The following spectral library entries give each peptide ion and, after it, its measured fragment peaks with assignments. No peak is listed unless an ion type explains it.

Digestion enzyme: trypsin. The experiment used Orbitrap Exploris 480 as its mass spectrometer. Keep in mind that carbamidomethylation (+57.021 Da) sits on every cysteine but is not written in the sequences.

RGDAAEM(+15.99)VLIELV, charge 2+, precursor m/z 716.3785
1) <118.09, 0.05> = y1
2) <215.14, 0.10> = int(IE-28)
3) <231.17, 0.10> = y2
4) <243.13, 0.13> = int(IE)
5) <311.15, 0.09> = b3-18
6) <356.22, 0.04> = int(LIE)
7) <600.27, 0.04> = b6
8) <747.31, 0.54> = b7
9) <818.38, 0.13> = a8
10) <846.38, 1.00> = b8
11) <895.46, 0.09> = b9-64
12) <931.47, 0.09> = a9
13) <941.45, 0.05> = b9-18
14) <959.46, 0.83> = b9
15) <1008.55, 0.05> = b10-64
16) <1044.55, 0.07> = a10
17) <1072.55, 0.25> = b10
18) <1137.59, 0.22> = b11-64
19) <1173.59, 0.07> = a11
20) <1201.59, 0.49> = b11
21) <1314.67, 0.03> = b12
Reliability: 0.99

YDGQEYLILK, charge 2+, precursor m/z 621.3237
1) <129.10, 0.07> = y1-18
2) <130.09, 0.07> = y1-17
3) <136.08, 1.00> = imm. Y
4) <147.11, 0.15> = y1
5) <186.09, 0.04> = int(GQ)
6) <199.18, 0.03> = int(LI-28)
7) <227.18, 0.02> = int(LI)
8) <242.19, 0.02> = y2-18
9) <251.10, 0.21> = a2
10) <260.20, 0.16> = y2
11) <277.16, 0.05> = int(YL)
12) <279.10, 0.18> = b2
13) <293.11, 0.05> = int(EY)
14) <315.13, 0.04> = int(GQE)
15) <336.12, 0.03> = b3
16) <373.28, 0.13> = y3
17) <388.19, 0.03> = int(EYL-18)
18) <390.24, 0.03> = int(YLI)
19) <406.20, 0.08> = int(EYL)
20) <421.17, 0.02> = int(QEY)
21) <430.15, 0.03> = int(DGQE)
22) <478.19, 0.05> = int(GQEY)
23) <486.37, 0.11> = y4
24) <519.28, 0.04> = int(EYLI)
25) <575.21, 0.03> = b5-18
26) <576.20, 0.02> = b5-17
27) <593.22, 0.06> = b5
28) <649.43, 0.18> = y5
29) <760.46, 0.02> = y6-18
30) <778.47, 0.20> = y6
31) <889.50, 0.05> = y7-17
32) <906.53, 0.04> = y7
33) <946.52, 0.03> = y8-17
34) <963.55, 0.40> = y8
35) <1060.57, 0.02> = y9-18
36) <1061.56, 0.03> = y9-17
37) <1078.58, 0.30> = y9
Reliability: 0.99

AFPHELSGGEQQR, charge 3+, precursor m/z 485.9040
1) <110.07, 0.63> = imm. H
2) <120.08, 1.00> = imm. F
3) <175.12, 0.28> = y1
4) <191.12, 0.55> = a2
5) <207.12, 0.06> = int(PH-28)
6) <219.11, 0.08> = b2
7) <235.12, 0.45> = int(PH)
8) <267.11, 0.09> = int(HE)
9) <303.18, 0.07> = y2
10) <364.16, 0.15> = int(PHE)
11) <431.24, 0.22> = y3
12) <477.25, 0.06> = int(PHEL)
13) <560.28, 0.07> = y4
14) <617.30, 0.11> = y5
15) <674.32, 0.32> = y6
16) <761.35, 0.42> = y7
17) <874.44, 0.46> = y8
18) <985.47, 0.07> = y9-18
19) <1003.48, 0.69> = y9
20) <1140.54, 0.50> = y10
21) <1237.59, 0.29> = y11
Reliability: 0.99

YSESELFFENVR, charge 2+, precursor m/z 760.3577
1) <136.08, 0.45> = imm. Y
2) <223.11, 0.16> = a2
3) <233.09, 0.15> = b2-18
4) <251.10, 0.12> = b2
5) <362.13, 0.12> = b3-18
6) <388.23, 0.07> = y3
7) <517.27, 0.11> = y4
8) <664.34, 0.52> = y5
9) <811.41, 1.00> = y6
10) <924.49, 0.78> = y7
11) <1053.54, 0.32> = y8
12) <1140.57, 0.69> = y9
13) <1269.61, 0.36> = y10
14) <1356.64, 0.29> = y11
Reliability: 0.99

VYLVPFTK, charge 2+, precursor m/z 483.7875
1) <120.08, 1.00> = imm. F
2) <129.10, 0.28> = y1-18
3) <130.09, 0.11> = y1-17
4) <136.08, 0.57> = imm. Y
5) <147.11, 0.21> = y1
6) <235.14, 0.25> = a2
7) <263.14, 0.10> = b2
8) <492.28, 0.55> = y4
9) <591.35, 0.10> = y5
10) <704.44, 0.22> = y6
11) <820.47, 0.07> = b7
12) <867.50, 0.12> = y7
Reliability: 0.99

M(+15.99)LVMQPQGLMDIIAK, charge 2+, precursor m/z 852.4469
1) <129.10, 0.06> = y1-18
2) <147.11, 0.06> = y1
3) <197.13, 0.04> = b2-64
4) <218.15, 0.05> = y2
5) <226.12, 0.03> = int(QP)
6) <233.13, 0.21> = a2
7) <260.11, 0.03> = int(MQ)
8) <261.13, 0.29> = b2
9) <296.20, 0.08> = b3-64
10) <331.23, 0.04> = y3
11) <332.20, 0.04> = a3
12) <360.20, 0.53> = b3
13) <396.22, 0.04> = int(PQGL)
14) <427.24, 0.03> = b4-64
15) <444.32, 0.05> = y4
16) <491.24, 0.07> = b4
17) <527.26, 0.03> = int(PQGLM)
18) <559.35, 0.05> = y5
19) <619.30, 0.03> = b5
20) <642.29, 0.16> = int(PQGLMD)
21) <690.39, 0.06> = y6
22) <860.50, 0.10> = y8
23) <971.53, 0.03> = y9-17
24) <988.55, 0.03> = y9
25) <1067.58, 0.04> = y10-18
26) <1085.60, 1.00> = y10
27) <1195.65, 0.08> = y11-18
28) <1196.64, 0.16> = y11-17
29) <1213.66, 0.06> = y11
30) <1309.67, 0.03> = b12-64
31) <1344.70, 0.26> = y12
32) <1443.77, 0.11> = y13
Reliability: 0.99